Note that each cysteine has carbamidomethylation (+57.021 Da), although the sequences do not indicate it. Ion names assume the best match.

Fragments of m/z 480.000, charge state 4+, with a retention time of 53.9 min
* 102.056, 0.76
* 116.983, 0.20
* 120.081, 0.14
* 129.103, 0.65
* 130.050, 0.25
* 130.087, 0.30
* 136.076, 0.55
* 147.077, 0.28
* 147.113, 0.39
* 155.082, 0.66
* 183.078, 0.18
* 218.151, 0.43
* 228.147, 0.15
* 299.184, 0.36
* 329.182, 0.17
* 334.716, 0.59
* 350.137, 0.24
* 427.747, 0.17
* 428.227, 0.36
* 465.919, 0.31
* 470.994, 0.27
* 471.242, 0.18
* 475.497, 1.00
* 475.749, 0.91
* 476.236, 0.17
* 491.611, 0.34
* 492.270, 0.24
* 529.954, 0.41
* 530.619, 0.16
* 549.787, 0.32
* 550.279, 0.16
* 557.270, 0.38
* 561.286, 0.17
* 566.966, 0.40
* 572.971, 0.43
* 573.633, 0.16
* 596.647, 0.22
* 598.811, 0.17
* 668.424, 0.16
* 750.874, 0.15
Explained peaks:
- y1, 147.113
- y2, 218.151
- y4, 476.236
- y12 3+, 491.611
- y13 3+, 529.954
- y14 3+, 572.971
- y15 3+, 596.647
- y1-H2O, 129.103
- y1-NH3, 130.087
- y3-H2O, 329.182
- b2-H2O, 183.078
- b10-H2O 2+, 598.811
- a1, 102.056
- prec-H2O 4+, 475.497
- prec-H2O 4+ 13C, 475.749
Shortlist:
- EAEDSLRREKNLEEAK: 90%
Mods: none | Elemental formula: C78H133N25O31 | Theoretical neutral mass: 1915.9599 Da | Backbone bonds with an ion: 7 of 15 | Neutral mass: 1915.971 Da | Residues whose order the peaks leave open: S5-L12

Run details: organism=Homo sapiens. Sample conditions: material: colorectal tissue, microdissected cells (FFPE); clinical group: adenoma. The peptides come from proteins digested with trypsin. MS/MS fragmentation: HCD.